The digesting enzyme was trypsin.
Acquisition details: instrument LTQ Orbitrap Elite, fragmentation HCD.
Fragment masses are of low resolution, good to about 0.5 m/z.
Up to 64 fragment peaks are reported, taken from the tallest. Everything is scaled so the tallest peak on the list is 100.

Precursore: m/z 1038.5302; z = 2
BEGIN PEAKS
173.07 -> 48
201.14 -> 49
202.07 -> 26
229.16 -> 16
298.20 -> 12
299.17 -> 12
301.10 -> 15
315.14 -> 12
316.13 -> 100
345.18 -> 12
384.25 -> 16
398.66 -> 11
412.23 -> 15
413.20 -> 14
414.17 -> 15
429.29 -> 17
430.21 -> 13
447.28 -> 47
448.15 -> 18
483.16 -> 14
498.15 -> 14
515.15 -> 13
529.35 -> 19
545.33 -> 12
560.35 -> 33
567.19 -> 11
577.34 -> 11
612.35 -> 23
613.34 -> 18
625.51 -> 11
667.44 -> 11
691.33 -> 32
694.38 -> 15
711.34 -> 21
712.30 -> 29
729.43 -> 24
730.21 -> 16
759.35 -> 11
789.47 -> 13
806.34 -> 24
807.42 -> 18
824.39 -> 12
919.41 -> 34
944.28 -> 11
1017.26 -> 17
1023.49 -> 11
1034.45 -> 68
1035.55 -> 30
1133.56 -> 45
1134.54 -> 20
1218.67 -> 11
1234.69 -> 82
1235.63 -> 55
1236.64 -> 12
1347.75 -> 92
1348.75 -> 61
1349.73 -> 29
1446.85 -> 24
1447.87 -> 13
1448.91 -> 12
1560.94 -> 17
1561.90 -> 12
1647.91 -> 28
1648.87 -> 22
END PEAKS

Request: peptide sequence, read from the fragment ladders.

A neutral mass of 2075.046 Da follows from the precursor at m/z 1038.5302 with charge 2+.

Reading the y ions from the C-terminus, with water plus a proton (19.018) as the start:
y? 447.28: +428.26 = a gap that this step does not resolve
y? 560.35: +113.07 = L/I
y? 691.33: +130.98 = M
y? 806.34: +115.01 = D
y? 919.41: +113.07 = L/I
y? 1034.45: +115.04 = D
y? 1133.56: +99.11 = V
y? 1234.69: +101.13 = T
y? 1347.75: +113.06 = L/I
y? 1446.85: +99.10 = V
y? 1560.94: +114.09 = N
y? 1647.91: +86.97 = S
Between the last y ion and the whole peptide (MH+): 428.14 = a gap that this step does not resolve

b series, N-terminal end first, starting from the mass of a proton (1.007):
b2 201.14: +200.13 = a gap (could be A + E, or C + P, or L/I + S, or T + V, in either order)
b3 316.13: +114.99 = D
b4 429.29: +113.16 = L/I
b? 729.43: +300.14 = a gap (could be H + Y, or N + W, in either order)

Reading, N- to C-terminus: [gap 200.13]DLSNVLTVDLDML[gap 428.26] (unresolved stretches are given as masses). I and L are not distinguished.

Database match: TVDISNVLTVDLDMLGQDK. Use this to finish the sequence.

The gap of 200.13 is TV, calculated 200.116.
The gap of 428.26 is GQDK, calculated 428.202.
Total: 2075.046 Da calculated, 2075.046 Da from the precursor.

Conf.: 99%
Matched peaks: a2 173.07 | b2 201.14 | b3-H2O 298.20 | b3 316.13 | b4-NH3 412.23 | b4 429.29 | y4 447.28 | y4 iso1 448.15 | y5 560.35 | b6-H2O 612.35 | y6 691.33 | b7-H2O 711.34 | b7-NH3 712.30 | b7 729.43 | y7-NH3 789.47 | y7 806.34 | b8-H2O or y15²⁺ 824.39 | y8 919.41 | y9 1034.45 | y9 iso1 1035.55 | y10 1133.56 | y10 iso1 1134.54 | y11 1234.69 | y11 iso1 1235.63 | y12 1347.75 | y12 iso1 1348.75 | y13 1446.85 | y13 iso1 1447.87 | y14 1560.94 | y14 iso1 1561.90 | y15 1647.91 | y15 iso1 1648.87